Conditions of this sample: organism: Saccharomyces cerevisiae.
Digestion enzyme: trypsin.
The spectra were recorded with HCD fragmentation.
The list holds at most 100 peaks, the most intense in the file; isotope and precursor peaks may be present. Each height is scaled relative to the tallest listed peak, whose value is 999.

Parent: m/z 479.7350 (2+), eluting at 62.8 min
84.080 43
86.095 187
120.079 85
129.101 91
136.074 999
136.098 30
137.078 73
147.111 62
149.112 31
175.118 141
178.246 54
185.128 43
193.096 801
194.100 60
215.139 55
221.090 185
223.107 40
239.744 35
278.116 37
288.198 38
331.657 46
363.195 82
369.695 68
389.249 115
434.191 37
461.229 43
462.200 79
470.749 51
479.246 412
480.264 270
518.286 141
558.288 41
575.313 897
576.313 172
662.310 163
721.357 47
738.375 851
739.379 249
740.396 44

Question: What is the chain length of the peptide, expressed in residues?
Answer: Number of residues: 8.

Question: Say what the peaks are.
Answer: y1 (175.12); y2 (288.20); y3 (389.25); y4 (518.29); y5 (575.31); y6 (738.38); y6^2 (369.70); b2 (221.09); y5-NH3 (558.29); y6-NH3 (721.36); a2 (193.10); internal-TI (215.14); imm. L/I (86.10); imm. Y (136.07); imm. Y iso1 (137.08); a2 iso1 (194.10); y5 iso1 (576.31); y6 iso1 (739.38)

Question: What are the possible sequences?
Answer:
1. GYYGETIR: 0.99

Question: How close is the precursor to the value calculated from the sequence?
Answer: Taking 479.7351 as the calculated m/z, the error equals -0.2 ppm.

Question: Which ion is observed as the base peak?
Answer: m/z 136.074: imm. Y, the immonium ion of tyrosine.